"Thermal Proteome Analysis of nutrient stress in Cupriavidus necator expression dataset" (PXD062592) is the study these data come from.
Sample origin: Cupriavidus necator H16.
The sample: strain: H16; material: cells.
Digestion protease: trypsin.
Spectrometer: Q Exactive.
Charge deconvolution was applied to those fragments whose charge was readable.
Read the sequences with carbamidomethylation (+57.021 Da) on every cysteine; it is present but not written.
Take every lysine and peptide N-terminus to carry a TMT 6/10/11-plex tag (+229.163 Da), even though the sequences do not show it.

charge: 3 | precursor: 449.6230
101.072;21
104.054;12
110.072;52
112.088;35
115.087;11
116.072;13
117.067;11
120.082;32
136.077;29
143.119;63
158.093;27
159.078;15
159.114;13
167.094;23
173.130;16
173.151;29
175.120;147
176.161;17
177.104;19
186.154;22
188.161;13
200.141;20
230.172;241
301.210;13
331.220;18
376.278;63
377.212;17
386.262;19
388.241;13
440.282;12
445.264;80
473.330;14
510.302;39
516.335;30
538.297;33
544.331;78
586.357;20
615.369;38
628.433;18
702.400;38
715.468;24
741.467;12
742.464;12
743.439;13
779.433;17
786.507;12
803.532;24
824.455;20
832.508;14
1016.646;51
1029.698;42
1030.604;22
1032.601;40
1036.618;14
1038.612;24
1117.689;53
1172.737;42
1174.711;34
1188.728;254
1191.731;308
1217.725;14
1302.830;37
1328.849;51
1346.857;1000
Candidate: TGGVASLKR (99%)
PTMs: only the fixed ones | Molecular formula: C53[13C]8H109N15[15N]2O16 | Precursor mass error: +1.8 ppm | Cleavages seen: 7 of 8 | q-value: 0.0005 | Order taken from the database: L7-K8
Identified fragments:
mz,ion
175.120,y_1 +R
803.532,y_5
1016.646,y_8 +GGV
331.220,b_1 +T
388.241,b_2 +G
445.264,b_3 +G
544.331,b_4 +V
615.369,b_5 +A
702.400,b_6 +S
1172.737,b_8 +LK
158.093,y_1-NH3
628.433,y_3-NH3
715.468,y_4-NH3
786.507,y_5-NH3
516.335,a_4
1346.857,precursor
112.088,imm(R-NH3)
230.172,tag ion